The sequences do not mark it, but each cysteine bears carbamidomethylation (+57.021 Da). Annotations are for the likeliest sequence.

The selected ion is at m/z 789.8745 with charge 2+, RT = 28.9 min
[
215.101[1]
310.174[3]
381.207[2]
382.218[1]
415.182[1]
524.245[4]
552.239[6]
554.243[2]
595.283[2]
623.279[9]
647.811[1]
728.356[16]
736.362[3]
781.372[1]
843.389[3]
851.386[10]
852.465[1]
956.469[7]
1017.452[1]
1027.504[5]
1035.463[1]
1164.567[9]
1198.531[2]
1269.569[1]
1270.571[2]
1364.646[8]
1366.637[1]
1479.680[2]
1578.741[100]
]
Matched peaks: 310.174 is y2 +YK, 381.207 is y3 +A, 728.356 is y6 +PSY, 843.389 is y7 +D, 956.469 is y8 +L, 1027.504 is y9 +A, 1164.567 is y10 +H, 1364.646 is y12 +AE, 1479.680 is y13 +D, 215.101 is b2 +VD, 415.182 is b4 +AE, 552.239 is b5 +H, 623.279 is b6 +A, 736.362 is b7 +L, 851.386 is b8 +D, 1035.463 is b10 +PS, 1198.531 is b11 +Y, 1269.569 is b12 +A, 1017.452 is b10-18, 524.245 is a5, 595.283 is a6, 781.372 is precursor-17^2+, 1578.741 is precursor
Likeliest peptide: VDAEHALDPSYAYK - very high
Calculated monoisotopic mass: 1577.7362 Da; Protein: Protein RecA (recA, B8H3I7); Species: Caulobacter vibrioides

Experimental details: This one is from Caulobacter vibrioides NA1000. Recorded for this sample: strain: NA1000; material: whole cells. The digest was prepared with trypsin. Note that the instrument was timsTOF Pro.